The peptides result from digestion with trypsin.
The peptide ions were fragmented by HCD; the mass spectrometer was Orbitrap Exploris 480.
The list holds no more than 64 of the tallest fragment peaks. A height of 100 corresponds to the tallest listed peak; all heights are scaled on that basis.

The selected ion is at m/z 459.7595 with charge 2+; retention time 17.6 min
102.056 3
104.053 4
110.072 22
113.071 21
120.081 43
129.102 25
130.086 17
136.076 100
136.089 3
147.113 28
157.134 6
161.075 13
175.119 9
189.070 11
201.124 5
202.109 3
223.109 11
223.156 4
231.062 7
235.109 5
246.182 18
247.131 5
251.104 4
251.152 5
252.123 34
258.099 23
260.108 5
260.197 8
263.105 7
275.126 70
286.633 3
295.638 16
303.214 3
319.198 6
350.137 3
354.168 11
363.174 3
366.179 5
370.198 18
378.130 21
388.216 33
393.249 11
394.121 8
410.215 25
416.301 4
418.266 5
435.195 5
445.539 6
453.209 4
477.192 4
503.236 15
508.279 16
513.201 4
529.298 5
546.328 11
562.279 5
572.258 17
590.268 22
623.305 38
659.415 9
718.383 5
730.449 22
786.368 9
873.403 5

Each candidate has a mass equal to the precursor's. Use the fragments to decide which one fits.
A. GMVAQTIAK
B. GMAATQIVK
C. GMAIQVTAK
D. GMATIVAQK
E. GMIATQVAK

The peptide is GMAIQVTAK (C). Matches among the b and y ions: 3 for A, 6 for B, 8 for C, 5 for D and 4 for E.

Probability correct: 0.99
Identified fragments: 104.053 Imm-M, 129.102 y1-H2O, 130.086 y1-NH3, 147.113 y1, 161.075 a2, 189.070 b2, 201.124 y2-NH3, 260.108 b3, 319.198 y3, 418.266 y4, 529.298 y5-NH3, 546.328 y5, 659.415 y6, 730.449 y7